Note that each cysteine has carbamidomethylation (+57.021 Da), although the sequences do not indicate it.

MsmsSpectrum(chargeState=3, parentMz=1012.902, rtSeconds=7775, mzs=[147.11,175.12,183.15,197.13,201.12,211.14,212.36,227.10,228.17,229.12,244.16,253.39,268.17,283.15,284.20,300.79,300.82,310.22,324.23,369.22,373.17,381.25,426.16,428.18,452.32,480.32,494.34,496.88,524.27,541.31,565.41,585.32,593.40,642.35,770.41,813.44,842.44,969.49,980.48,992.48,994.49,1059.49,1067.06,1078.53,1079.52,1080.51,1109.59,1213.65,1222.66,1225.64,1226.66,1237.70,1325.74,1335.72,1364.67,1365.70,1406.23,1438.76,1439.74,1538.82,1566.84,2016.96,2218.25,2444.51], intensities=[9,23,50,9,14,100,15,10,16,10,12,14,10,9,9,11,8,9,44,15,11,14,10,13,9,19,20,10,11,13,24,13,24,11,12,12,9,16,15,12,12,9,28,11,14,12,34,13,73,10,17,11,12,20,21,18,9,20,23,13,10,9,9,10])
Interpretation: LGVPLLPLTPAVYHGAAEKPIEQPIQER
Certainty: 0.90
PTMs: none; Cleavages seen: 9 of 27; Protein's organism: Rattus norvegicus
Assigned peaks: 1222.66 is y22(2+); 324.23 is PLL internal; 1109.59 is y9; 1067.06 is y19(2+); 565.41 is a6; 593.40 is b6; 175.12 is y1; 1335.72 is y24(2+); 480.32 is b5; 1213.65 is y22-18(2+); 770.41 is y6; 1237.70 is y10; 642.35 is y5; 268.17 is PAV internal; 452.32 is a5

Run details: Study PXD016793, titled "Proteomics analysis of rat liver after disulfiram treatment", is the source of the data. Species sampled: Rattus norvegicus. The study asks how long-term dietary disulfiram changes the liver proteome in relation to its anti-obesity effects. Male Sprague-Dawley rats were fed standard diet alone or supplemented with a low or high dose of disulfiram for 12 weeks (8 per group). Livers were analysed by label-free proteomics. Sample details: strain: Sprague-Dawley; material: liver; treatment: none (standard diet alone); dose: 0 mg/kg body weight; medium: standard diet; time: 12 weeks. Digestion enzyme: trypsin. Instrument = Q Exactive; fragmentation = HCD.